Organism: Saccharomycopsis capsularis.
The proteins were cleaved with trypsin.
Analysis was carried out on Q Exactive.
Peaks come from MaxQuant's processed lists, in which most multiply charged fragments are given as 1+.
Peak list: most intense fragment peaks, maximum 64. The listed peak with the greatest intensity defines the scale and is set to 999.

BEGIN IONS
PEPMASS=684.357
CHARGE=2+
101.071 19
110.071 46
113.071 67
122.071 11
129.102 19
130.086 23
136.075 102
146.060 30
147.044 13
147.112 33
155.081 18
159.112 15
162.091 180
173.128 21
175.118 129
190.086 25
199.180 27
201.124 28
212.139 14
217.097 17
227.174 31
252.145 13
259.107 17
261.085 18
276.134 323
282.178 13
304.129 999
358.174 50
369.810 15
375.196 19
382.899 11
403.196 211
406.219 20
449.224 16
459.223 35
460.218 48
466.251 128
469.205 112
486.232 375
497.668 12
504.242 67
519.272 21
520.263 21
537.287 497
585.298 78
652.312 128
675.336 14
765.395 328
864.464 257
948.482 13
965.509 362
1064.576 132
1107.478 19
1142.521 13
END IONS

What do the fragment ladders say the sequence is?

For the precursor at m/z 684.357 in charge state 2+, the neutral mass is 1366.699 Da.

For the y series, read from the C-terminus and start from water plus a proton (19.018):
y1 175.118: +156.100 = R
y? 466.251: +291.133 = a gap that could be Q + Y
y? 537.287: +71.036 = A
y? 652.312: +115.025 = D
y? 765.395: +113.083 = L/I
y? 864.464: +99.069 = V
y? 965.509: +101.045 = T
y? 1064.576: +99.067 = V
The whole peptide (MH+) lies 303.13 above the last y ion, matching a gap that could be M(+15.99) + R

b ions in order from the N-terminus, measured from a proton (1.007):
b1 190.086: +189.079 = Y with the terminal +26.02
b2 304.129: +114.043 = N
b3 403.196: +99.067 = V
b4 504.242: +101.046 = T

Sequence with mass gaps: [Delta:H(2)C(2)]-YNVTVLDA<291.133>R. Any L could be I.

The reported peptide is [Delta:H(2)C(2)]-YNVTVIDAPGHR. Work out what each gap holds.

PGH accounts for the 291.133 gap (calc. 291.133).
Its calculated mass is 1366.699 Da, and the precursor gives 1366.699.

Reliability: 90%
Ion assignments:
immonium H: 110.071
immonium Y: 136.075
internal PG: 155.081
a1: 162.091
internal VT-CO: 173.128
y1: 175.118
b1: 190.086
internal VT: 201.124
a2: 276.134
b2: 304.129
a3: 375.196
b3: 403.196
y4-NH3: 449.224
y4: 466.251
b4-H2O: 486.232
b4: 504.242
y5-NH3: 520.263
y5: 537.287
b5-H2O: 585.298
y6: 652.312
y7: 765.395
y8: 864.464
y9-NH3: 948.482
y9: 965.509
y10: 1064.576